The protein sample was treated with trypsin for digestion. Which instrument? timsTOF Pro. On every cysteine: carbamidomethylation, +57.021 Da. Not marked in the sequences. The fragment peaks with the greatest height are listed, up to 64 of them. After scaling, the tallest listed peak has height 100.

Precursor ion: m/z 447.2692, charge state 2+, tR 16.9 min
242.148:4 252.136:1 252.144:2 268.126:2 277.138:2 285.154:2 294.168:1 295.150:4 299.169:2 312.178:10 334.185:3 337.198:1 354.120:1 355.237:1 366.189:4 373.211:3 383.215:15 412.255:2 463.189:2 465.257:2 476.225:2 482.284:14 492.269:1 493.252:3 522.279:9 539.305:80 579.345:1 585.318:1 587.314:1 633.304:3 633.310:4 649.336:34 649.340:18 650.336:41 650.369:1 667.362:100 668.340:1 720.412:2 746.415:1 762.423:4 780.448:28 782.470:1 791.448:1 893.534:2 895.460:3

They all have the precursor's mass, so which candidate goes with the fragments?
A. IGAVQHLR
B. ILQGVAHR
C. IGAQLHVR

The answer is ILQGVAHR, option B. b and y ions that find a matching peak: 2 for A, 9 for B and 2 for C.

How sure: 99%
What each peak is: 242.148 = LQ internal | 285.154 = QGV internal | 294.168 = y2-H2O | 295.150 = y2-NH3 | 299.169 = LQG internal | 312.178 = y2 | 334.185 = y6^2 | 355.237 = b3 | 366.189 = y3-NH3 | 383.215 = y3 | 412.255 = b4 | 465.257 = y4-NH3 | 482.284 = y4 | 522.279 = y5-NH3 | 539.305 = y5 | 650.336 = y6-NH3 | 667.362 = y6 | 780.448 = y7 | 893.534 = parent